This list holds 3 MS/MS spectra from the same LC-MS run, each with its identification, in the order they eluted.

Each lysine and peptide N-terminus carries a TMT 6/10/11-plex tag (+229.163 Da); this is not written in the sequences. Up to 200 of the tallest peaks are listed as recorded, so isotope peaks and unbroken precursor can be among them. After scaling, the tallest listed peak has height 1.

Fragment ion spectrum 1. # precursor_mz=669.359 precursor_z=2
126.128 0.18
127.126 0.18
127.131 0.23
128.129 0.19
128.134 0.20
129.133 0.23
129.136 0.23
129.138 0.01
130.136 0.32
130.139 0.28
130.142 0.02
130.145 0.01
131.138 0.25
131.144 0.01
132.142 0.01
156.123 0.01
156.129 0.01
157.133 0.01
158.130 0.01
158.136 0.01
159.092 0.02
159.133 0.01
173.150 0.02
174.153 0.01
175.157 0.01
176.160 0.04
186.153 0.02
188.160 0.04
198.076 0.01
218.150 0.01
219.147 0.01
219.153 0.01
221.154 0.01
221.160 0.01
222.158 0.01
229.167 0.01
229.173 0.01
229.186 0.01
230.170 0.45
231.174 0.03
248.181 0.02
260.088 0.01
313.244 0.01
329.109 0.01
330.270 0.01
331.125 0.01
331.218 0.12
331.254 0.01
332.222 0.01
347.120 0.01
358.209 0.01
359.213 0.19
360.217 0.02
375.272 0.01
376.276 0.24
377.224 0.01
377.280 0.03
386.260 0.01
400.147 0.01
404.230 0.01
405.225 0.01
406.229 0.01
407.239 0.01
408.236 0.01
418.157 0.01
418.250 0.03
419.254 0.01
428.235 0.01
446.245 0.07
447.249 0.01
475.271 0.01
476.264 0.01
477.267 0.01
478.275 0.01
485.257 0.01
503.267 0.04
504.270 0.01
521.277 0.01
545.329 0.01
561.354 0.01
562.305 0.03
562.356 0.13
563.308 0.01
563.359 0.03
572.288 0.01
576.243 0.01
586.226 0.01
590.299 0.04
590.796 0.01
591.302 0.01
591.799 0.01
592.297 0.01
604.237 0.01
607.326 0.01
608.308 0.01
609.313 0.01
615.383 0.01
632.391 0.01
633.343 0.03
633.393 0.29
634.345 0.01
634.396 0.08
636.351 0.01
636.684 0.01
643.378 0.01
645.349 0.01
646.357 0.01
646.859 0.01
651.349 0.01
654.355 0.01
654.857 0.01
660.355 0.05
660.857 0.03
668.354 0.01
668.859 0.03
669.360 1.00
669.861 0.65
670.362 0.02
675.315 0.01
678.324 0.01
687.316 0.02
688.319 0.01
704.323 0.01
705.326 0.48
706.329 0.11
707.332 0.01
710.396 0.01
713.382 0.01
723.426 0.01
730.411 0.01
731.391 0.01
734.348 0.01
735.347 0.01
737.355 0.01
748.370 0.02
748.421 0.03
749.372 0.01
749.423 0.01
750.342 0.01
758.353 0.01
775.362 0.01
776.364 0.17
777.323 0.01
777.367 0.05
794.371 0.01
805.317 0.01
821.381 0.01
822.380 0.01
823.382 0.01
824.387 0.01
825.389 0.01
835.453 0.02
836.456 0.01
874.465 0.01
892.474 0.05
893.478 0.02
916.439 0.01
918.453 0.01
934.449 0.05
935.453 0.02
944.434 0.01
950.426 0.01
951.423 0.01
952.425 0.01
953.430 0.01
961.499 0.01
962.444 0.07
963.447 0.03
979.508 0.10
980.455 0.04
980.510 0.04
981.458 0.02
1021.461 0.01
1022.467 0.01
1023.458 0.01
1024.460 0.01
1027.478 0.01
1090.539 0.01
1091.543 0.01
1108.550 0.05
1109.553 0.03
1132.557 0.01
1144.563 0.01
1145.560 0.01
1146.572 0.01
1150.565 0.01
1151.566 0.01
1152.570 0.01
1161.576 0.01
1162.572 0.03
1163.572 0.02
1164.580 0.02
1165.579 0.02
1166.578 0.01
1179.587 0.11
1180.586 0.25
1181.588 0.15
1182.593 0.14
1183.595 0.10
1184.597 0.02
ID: ESGSDAWK
Match confidence: secure, 99%
Could also be: none found
Theoretical neutral mass: 1336.7029 Da; Intensity explained: 81%; Bonds covered: 7 of 7; From protein: aldehyde dehydrogenase (NAD(+)) (Aldh7A1, Q8SXQ1); Measured neutral mass: 1336.703 Da; Stretches of unproven order: none
Assignments: reporter ion (126.128); reporter ion (127.126); reporter ion (127.131); reporter ion (128.129); reporter ion (128.134); reporter ion (129.133); reporter ion (129.136); reporter ion (129.138); reporter ion (130.136); reporter ion (130.139); reporter ion (130.142); reporter ion (130.145); reporter ion (131.138); reporter ion (131.144); reporter ion isotope (132.142); immonium W (159.092); whole tag (230.170); whole tag isotope (231.174); int GSD (260.088); int GSDA (331.125); a1 (331.218); a1 isotope (332.222); int SGSD (347.120); b1 (359.213); b1 isotope (360.217); y1 (376.276); y1 isotope (377.280); a2 (418.250); a2 isotope (419.254); b2-H2O (428.235); b2 (446.245); b2 isotope (447.249); a3 (475.271); b3-H2O (485.257); b3 (503.267); b3 isotope (504.270); y2-NH3 (545.329); a4 (562.305); y2 (562.356); a4 isotope (563.308); y2 isotope (563.359); b4-H2O (572.288); b4 (590.299); b4 isotope (591.302); y3-H2O (615.383); y3 (633.393); y3 isotope (634.396); p-H2O++ (660.355); p-H2O++ isotope (660.857); p++ (669.360); p++ isotope (669.861); p++ 2nd isotope (670.362); b5-H2O (687.316); b5-H2O isotope (688.319); b5 (705.326); b5 isotope (706.329); b5 2nd isotope (707.332); y4-H2O (730.411); y4-NH3 (731.391); a6 (748.370); y4 (748.421); a6 isotope (749.372); y4 isotope (749.423); b6-H2O (758.353); b6 (776.364); b6 isotope (777.367); y5 (835.453); y5 isotope (836.456); y6-H2O (874.465); y6 (892.474); y6 isotope (893.478); a7 (934.449); a7 isotope (935.453); b7-H2O (944.434); y7-H2O (961.499); b7 (962.444); b7 isotope (963.447); y7 (979.508); y7 isotope (980.510)

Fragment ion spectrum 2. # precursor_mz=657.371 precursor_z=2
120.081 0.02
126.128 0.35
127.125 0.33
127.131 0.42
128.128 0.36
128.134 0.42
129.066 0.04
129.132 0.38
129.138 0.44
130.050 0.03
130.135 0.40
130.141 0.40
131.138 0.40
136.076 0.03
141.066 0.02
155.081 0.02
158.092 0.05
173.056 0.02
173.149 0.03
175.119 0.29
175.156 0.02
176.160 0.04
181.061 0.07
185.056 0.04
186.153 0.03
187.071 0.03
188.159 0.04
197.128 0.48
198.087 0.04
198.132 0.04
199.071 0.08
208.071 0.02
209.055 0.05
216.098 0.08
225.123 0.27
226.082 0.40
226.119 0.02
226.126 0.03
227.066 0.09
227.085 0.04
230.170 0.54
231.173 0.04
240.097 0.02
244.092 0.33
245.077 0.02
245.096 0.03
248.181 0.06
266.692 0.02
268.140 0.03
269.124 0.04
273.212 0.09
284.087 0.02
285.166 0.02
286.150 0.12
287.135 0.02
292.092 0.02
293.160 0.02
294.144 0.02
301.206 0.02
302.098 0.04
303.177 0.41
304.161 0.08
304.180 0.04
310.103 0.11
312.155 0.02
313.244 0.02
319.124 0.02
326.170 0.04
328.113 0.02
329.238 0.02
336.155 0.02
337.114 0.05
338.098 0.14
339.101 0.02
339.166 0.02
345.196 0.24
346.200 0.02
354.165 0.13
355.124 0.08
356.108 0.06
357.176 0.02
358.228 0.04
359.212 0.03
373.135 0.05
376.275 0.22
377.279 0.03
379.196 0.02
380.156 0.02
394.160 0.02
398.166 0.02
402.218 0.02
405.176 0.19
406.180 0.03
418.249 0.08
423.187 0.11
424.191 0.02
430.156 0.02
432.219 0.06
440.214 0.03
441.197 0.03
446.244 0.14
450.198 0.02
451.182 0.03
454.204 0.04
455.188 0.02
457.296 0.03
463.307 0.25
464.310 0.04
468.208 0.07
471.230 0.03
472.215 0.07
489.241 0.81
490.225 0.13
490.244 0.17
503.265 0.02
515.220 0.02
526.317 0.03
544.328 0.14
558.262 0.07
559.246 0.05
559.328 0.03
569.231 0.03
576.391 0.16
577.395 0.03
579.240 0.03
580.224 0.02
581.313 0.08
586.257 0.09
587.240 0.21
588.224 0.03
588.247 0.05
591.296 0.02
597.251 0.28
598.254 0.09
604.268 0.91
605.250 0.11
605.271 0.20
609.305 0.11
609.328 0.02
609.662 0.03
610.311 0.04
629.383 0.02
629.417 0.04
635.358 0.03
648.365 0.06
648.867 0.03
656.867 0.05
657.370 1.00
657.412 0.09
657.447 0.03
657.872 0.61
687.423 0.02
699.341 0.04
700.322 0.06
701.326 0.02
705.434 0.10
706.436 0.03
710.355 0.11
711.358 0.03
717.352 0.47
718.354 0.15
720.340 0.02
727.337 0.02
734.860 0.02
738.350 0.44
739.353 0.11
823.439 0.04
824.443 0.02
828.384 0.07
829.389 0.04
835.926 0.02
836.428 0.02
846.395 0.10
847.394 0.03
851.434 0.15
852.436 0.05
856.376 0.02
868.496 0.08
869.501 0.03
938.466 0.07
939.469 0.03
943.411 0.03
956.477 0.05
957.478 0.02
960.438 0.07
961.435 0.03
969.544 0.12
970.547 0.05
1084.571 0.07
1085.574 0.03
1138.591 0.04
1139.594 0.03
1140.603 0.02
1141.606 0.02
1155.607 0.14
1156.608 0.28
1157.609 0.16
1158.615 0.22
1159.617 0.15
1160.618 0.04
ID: DTYEISK
Match confidence: secure, 99%
Could also be: none found
Theoretical neutral mass: 1312.7280 Da; Intensity explained: 43%; Bonds covered: 6 of 6; From protein: Protein penguin (peng, O61345); Measured neutral mass: 1312.727 Da; Stretches of unproven order: none
Assignments: reporter ion (126.128); reporter ion (127.125); reporter ion (127.131); reporter ion (128.128); reporter ion (128.134); reporter ion (129.132); reporter ion (129.138); reporter ion (130.135); reporter ion (130.141); reporter ion (131.138); immonium Y (136.076); whole tag (230.170); whole tag isotope (231.173); b1 (345.196); b1 isotope (346.200); y1 (376.275); y1 isotope (377.279); a2 (418.249); b2 (446.244); y2 (463.307); y2 isotope (464.310); y3 (576.391); y3 isotope (577.395); a3 (581.313); b3-H2O (591.296); b3 (609.305); b3 isotope (610.311); p-H2O++ (648.365); p-H2O++ isotope (648.867); p++ (657.370); p++ isotope (657.872); y4-H2O (687.423); y4 (705.434); y4 isotope (706.436); a4 (710.355); a4 isotope (711.358); b4-H2O (720.340); b4 (738.350); b4 isotope (739.353); a5 (823.439); a5 isotope (824.443); b5 (851.434); b5 isotope (852.436); y5 (868.496); y5 isotope (869.501); b6 (938.466); b6 isotope (939.469); y6 (969.544); y6 isotope (970.547)

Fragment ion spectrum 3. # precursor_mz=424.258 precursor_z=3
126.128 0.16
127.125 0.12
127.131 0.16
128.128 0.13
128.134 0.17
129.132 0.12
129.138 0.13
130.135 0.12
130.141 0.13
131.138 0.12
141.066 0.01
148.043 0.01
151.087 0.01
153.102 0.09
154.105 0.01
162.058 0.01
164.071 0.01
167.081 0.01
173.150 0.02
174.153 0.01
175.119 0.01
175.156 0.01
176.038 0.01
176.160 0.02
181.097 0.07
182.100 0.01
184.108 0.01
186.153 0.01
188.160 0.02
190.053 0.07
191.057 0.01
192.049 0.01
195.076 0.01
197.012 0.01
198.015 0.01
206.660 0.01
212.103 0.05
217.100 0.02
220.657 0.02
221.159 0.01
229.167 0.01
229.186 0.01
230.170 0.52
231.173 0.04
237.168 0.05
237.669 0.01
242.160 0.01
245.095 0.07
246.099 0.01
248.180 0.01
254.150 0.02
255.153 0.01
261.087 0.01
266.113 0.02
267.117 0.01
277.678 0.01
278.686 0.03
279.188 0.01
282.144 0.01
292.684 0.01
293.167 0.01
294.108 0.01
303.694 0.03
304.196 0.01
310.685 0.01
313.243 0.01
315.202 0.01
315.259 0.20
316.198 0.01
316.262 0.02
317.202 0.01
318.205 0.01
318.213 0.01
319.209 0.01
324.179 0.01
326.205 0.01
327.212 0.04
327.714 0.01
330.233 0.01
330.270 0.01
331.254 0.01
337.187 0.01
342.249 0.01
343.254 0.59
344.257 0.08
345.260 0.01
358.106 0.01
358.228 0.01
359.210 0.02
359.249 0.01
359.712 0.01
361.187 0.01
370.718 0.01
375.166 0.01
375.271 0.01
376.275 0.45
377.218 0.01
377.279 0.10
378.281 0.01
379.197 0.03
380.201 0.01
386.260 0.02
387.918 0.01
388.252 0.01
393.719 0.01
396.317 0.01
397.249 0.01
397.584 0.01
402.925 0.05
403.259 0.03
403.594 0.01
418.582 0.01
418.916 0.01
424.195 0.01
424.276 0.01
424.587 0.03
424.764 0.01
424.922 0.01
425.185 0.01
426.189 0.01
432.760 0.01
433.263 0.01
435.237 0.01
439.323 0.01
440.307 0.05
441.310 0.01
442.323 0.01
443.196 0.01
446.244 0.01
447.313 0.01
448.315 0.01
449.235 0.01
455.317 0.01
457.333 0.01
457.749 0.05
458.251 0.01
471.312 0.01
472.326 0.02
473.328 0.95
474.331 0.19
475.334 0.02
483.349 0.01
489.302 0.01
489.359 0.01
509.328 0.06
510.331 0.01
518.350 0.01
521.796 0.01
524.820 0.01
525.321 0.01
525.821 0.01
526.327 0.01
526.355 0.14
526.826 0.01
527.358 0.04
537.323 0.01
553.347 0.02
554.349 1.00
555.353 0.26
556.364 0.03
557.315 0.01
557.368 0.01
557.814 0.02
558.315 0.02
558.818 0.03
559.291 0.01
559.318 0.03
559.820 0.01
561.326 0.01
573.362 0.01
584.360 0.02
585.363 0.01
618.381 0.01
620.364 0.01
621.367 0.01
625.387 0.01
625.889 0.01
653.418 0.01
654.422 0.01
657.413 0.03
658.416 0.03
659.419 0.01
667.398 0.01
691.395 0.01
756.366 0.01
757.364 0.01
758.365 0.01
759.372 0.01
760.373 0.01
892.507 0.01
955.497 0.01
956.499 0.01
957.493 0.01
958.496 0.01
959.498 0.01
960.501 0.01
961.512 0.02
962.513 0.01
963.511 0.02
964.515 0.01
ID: IPNPM[+15.9949]PK
Match confidence: secure, 99%
Could also be: none found
Theoretical neutral mass: 1269.7521 Da; Intensity explained: 79%; Bonds covered: 6 of 6; From protein: PDZ and LIM domain protein Zasp (Zasp52, A1ZA47); Measured neutral mass: 1269.752 Da; Stretches of unproven order: none
Assignments: reporter ion (126.128); reporter ion (127.125); reporter ion (127.131); reporter ion (128.128); reporter ion (128.134); reporter ion (129.132); reporter ion (129.138); reporter ion (130.135); reporter ion (130.141); reporter ion (131.138); int PN-CO (184.108); int PN (212.103); int PM[+15.9949]-CO (217.100); whole tag (230.170); whole tag isotope (231.173); y2++ (237.168); y2++ isotope (237.669); int PM[+15.9949] (245.095); int PM[+15.9949] isotope (246.099); y3-CH4SO++ (278.686); y3-CH4SO++ isotope (279.188); y3++ (310.685); a1 (315.259); a1 isotope (316.262); y4-CH4SO++ (327.212); y4-CH4SO++ isotope (327.714); b1 (343.254); b1 isotope (344.257); b1 2nd isotope (345.260); y4++ (359.210); y1-NH3 (359.249); y4++ isotope (359.712); y1 (376.275); y1 isotope (377.279); y1 2nd isotope (378.281); p-CH4SO+++ (402.925); p-CH4SO+++ isotope (403.259); p-CH4SO+++ 2nd isotope (403.594); p-NH3+++ (418.582); p-NH3+++ isotope (418.916); b2 (440.307); b2 isotope (441.310); y2-H2O (455.317); y2 (473.328); y2 isotope (474.331); y2 2nd isotope (475.334); a3 (526.355); a3 isotope (527.358); b3-NH3 (537.323); b3 (554.349); b3 isotope (555.353); y3-CH4SO (556.364); y3-CH4SO isotope (557.368); y3 (620.364); y3 isotope (621.367); y4-CH4SO (653.418); y4-CH4SO isotope (654.422)

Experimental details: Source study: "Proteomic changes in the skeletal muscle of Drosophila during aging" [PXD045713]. Biological source: Drosophila melanogaster. Recorded for this sample: run type: fraction series; strain: w1118; material: thorax (skeletal muscle), male; mixed conditions: age 1 week and 8 weeks; fraction: 8. The sample was digested using trypsin. MS/MS on Orbitrap Fusion, fragmentation by HCD.